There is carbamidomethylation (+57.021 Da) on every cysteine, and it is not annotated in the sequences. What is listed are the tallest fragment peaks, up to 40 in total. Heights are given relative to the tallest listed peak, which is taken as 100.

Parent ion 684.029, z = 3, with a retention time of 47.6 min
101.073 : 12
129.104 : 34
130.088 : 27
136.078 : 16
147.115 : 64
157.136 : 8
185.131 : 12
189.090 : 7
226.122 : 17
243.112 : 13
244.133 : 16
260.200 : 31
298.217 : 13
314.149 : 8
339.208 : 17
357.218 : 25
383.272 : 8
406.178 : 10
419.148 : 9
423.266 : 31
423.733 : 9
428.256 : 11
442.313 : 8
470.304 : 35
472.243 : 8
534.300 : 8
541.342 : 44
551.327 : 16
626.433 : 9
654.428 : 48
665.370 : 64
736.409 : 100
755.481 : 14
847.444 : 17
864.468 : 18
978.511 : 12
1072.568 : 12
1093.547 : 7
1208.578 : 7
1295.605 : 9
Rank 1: DKLLALTSDDNQANQYLK
Chance of being right: 0.99
Modifications: none
Formula: C88H144N24O32
Theoretical neutral mass: 2049.0378 Da
Matched intensity: 95%
Bonds covered: 16 of 17
Precursor neutral mass: 2049.065 Da
Order not fixed by the main ion series: D1-K2
Interpreted peaks: {"Q immonium": 101.07, "y1-H2O": 129.10, "y1-NH3": 130.09, "Y immonium": 136.08, "y1": 147.12, "internal-LA-CO": 157.14, "internal-LA": 185.13, "internal-TS": 189.09, "b2-H2O": 226.12, "internal-NQ": 243.11, "b2": 244.13, "y2": 260.20, "internal-LLA": 298.22, "internal-NQA": 314.15, "b3-H2O": 339.21, "b3": 357.22, "internal-NQY": 406.18, "internal-TSDD": 419.15, "y3": 423.27, "b4": 470.30, "y4-NH3": 534.30, "b5": 541.34, "y4": 551.33, "a6": 626.43, "b6": 654.43, "y5": 665.37, "y6": 736.41, "b7": 755.48, "y7-NH3": 847.44, "y7": 864.47, "y8": 978.51, "b10": 1072.57, "y9": 1093.55, "y10": 1208.58, "y11": 1295.61}

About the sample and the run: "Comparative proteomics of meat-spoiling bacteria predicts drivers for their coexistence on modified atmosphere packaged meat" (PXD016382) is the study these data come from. Sample details: material: bacterial cells; medium: meat simulation medium; time: exponential growth phase. Peptides were generated by digestion with trypsin. Instrument: Q Exactive HF-X; fragmentation: HCD.